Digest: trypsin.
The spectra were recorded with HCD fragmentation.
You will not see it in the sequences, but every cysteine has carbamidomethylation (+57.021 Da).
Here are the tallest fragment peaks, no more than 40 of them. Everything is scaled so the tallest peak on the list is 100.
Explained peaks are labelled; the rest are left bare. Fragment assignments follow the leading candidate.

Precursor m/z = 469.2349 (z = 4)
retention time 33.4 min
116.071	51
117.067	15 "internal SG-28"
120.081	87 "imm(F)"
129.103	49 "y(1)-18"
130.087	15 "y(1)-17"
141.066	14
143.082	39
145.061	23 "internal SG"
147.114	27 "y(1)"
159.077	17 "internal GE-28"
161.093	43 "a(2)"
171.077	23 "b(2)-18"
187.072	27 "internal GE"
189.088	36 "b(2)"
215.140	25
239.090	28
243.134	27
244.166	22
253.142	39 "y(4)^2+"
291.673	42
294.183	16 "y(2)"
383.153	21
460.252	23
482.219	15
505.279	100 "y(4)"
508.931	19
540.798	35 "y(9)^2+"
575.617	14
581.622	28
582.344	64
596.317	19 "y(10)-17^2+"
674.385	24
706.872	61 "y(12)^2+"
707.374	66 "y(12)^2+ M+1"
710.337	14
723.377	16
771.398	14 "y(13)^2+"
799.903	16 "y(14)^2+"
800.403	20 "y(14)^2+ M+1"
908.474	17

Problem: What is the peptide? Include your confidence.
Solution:
* STSGEGFQFGKKDPNFK, 0.99

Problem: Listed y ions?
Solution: y1, y2, y4, y9, y12, y13 and y14.

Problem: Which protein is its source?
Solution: RANBP2-like and GRIP domain-containing protein 1 (RGPD1, P0DJD0), residues 962 to 978 (other genes whose proteins hold it: 3).

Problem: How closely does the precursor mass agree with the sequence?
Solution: Against the calculated m/z of 469.2324, the error is +5.3 ppm.

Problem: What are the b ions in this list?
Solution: b2.